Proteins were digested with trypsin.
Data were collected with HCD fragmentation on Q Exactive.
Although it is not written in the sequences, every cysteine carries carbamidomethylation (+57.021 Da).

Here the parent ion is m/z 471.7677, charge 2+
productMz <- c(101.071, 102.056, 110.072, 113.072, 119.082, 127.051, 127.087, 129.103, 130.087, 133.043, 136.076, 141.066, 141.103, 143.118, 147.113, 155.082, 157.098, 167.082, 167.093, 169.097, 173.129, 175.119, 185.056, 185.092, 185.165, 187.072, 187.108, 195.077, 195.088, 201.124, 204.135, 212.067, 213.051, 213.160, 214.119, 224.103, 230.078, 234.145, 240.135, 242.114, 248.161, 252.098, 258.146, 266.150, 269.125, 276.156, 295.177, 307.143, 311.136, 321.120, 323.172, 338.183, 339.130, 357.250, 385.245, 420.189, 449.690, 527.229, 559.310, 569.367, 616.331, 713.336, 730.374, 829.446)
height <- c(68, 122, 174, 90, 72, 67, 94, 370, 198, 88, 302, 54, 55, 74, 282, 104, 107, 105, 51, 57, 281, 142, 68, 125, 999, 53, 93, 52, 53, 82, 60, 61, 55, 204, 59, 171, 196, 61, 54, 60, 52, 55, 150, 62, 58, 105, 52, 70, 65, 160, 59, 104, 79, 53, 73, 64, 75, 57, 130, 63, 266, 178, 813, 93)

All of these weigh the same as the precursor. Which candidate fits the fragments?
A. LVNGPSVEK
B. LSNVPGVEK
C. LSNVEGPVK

Option A: LVNGPSVEK. Matched b and y fragment ions: 7 for A, 4 for B and 3 for C.

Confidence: 99%
Marked peaks:
102.056 → immonium E
127.087 → int(GP-CO)
129.103 → y1-H2O
130.087 → y1-NH3
147.113 → y1
155.082 → int(GP)
157.098 → int(PS-CO)
167.082 → int(PS-H2O)
169.097 → int(SV-H2O)
185.092 → int(PS)
185.165 → a2
187.108 → int(SV)
213.160 → b2
214.119 → int(VN)
224.103 → int(GPS-H2O)
242.114 → int(GPS)
258.146 → y2-H2O
269.125 → int(NGP)
276.156 → y2
559.310 → y5
616.331 → y6
730.374 → y7
829.446 → y8